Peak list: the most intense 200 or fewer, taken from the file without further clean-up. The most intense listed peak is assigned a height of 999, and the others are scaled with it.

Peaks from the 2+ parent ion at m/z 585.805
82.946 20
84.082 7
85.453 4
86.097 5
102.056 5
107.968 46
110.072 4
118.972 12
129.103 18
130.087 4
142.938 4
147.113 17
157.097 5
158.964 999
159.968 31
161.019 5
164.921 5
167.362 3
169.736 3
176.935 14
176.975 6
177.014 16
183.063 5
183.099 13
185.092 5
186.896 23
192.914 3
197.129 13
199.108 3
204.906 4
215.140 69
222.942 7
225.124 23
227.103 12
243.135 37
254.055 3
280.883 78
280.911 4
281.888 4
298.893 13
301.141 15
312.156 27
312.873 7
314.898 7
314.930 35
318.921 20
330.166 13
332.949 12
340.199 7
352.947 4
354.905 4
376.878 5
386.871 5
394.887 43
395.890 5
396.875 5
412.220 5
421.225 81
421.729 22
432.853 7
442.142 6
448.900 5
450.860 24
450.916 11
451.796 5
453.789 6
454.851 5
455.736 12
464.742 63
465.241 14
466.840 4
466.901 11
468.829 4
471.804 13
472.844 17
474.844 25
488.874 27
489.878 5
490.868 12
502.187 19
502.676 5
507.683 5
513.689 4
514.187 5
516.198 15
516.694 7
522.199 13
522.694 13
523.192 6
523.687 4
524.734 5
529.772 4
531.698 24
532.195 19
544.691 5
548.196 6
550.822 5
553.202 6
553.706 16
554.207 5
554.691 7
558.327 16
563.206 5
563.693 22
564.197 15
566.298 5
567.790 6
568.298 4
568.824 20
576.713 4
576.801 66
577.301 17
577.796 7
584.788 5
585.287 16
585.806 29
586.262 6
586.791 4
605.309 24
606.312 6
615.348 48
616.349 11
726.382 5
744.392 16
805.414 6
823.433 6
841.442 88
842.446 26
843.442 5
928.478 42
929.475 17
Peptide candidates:
1. ELSPEGPGKEK, probability 99%
Mods: none | Monoisotopic mass: 1169.5928 Da | Bond coverage: 6 of 10 | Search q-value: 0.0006 | From protein: Protein scribble homolog (SCRIB, Q14160) | Species: Homo sapiens | Neutral mass: 1169.595 Da | Stretches of unproven order: E1-L2, P7-E10
Assigned peaks:
  841.442 y8
  421.225 y8²⁺
  215.140 a2
  576.801 precursor-H2O²⁺
  464.742 y9²⁺
  615.348 y6
  928.478 y9
  243.135 b2
  585.806 precursor²⁺
  312.156 b3-H2O
  842.446 y8 iso1
  225.124 b2-H2O
  421.729 y8²⁺ iso1
  129.103 y1-H2O
  147.113 y1
  929.475 y9 iso1
  577.301 precursor-H2O²⁺ iso1
  558.327 y5
  744.392 y7
  465.241 y9²⁺ iso1
  330.166 b3
  455.736 y9-H2O²⁺
  616.349 y6 iso1
  84.082 imm(K-NH3)
  340.199 internal-GPGK
  823.433 y8-H2O
  102.056 a1
  726.382 y7-H2O
  86.097 imm(L/I)
  412.220 y8-H2O²⁺
  566.298 internal-PEGPGK
  843.442 y8 iso2
  130.087 y1-NH3

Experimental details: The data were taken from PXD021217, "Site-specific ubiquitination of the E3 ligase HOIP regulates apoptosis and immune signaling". Source species: Homo sapiens. The sample: strain: HEK293T; material: cells; extract: GST-linear TUBE pulldown, in-gel tryptic digest. Proteolysis: trypsin. Instrument: Q Exactive; fragmentation: HCD.